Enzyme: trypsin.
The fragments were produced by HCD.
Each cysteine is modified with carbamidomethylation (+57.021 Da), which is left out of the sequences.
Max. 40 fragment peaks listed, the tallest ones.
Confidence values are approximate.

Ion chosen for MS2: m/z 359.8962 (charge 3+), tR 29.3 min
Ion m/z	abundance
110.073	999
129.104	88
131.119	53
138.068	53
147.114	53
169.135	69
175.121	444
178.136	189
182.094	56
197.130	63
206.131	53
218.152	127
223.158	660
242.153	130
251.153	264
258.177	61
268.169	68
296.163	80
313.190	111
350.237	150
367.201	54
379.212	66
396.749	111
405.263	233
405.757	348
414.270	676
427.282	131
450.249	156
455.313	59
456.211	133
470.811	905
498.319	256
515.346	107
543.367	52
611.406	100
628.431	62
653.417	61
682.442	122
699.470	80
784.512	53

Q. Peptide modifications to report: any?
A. Modifications to report: none.

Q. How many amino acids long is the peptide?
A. 9 residues.

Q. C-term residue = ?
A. R = arginine.

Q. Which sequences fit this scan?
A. {"HIQALAIRR": "99%"}

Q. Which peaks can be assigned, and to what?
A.
m/z 175.121: y1
m/z 515.346: y4
m/z 258.177: y4^2
m/z 628.431: y5
m/z 699.470: y6
m/z 350.237: y6^2
m/z 414.270: y7^2
m/z 470.811: y8^2
m/z 251.153: b2
m/z 379.212: b3
m/z 450.249: b4
m/z 427.282: y3-NH3
m/z 498.319: y4-NH3
m/z 611.406: y5-NH3
m/z 682.442: y6-NH3
m/z 405.757: y7-NH3^2
m/z 223.158: a2
m/z 242.153: IQ internal
m/z 313.190: IQA internal
m/z 110.073: imm. H